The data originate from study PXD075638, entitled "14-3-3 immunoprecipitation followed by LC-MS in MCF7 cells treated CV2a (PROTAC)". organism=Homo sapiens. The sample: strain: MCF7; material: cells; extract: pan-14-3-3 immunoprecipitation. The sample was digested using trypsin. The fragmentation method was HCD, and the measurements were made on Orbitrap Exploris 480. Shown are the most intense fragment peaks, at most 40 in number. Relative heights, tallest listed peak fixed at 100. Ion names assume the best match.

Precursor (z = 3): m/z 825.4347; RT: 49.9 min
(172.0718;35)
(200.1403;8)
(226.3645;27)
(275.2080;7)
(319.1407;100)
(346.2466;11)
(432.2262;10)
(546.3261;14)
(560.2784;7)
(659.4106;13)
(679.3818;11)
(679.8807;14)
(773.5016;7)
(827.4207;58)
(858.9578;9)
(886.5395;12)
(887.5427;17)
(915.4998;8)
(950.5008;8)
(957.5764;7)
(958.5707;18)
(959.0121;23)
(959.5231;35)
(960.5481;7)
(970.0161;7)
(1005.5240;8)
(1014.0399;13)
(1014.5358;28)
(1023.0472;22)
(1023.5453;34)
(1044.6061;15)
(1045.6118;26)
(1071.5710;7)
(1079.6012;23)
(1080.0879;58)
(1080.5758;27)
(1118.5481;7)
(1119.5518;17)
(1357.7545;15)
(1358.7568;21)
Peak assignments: {"275.2080": "y2", "346.2466": "y3", "546.3261": "y5", "659.4106": "y6", "886.5395": "y8", "957.5764": "y9", "1044.6061": "y10", "172.0718": "b2", "319.1407": "b3", "432.2262": "b4", "560.2784": "b5", "1118.5481": "b10"}
Interpretation: NGFIQSLKDDPSQSANLLAEAKK
P(correct): 99%
Modified residues: none | Elemental formula: C107H176N30O37 | Theoretical neutral mass: 2473.2813 Da | Bonds covered: 12 of 22 | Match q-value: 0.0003 | Protein match: Immunoglobulin G-binding protein A (spa, P38507) | Protein's organism: Staphylococcus aureus | Precursor neutral mass: 2473.282 Da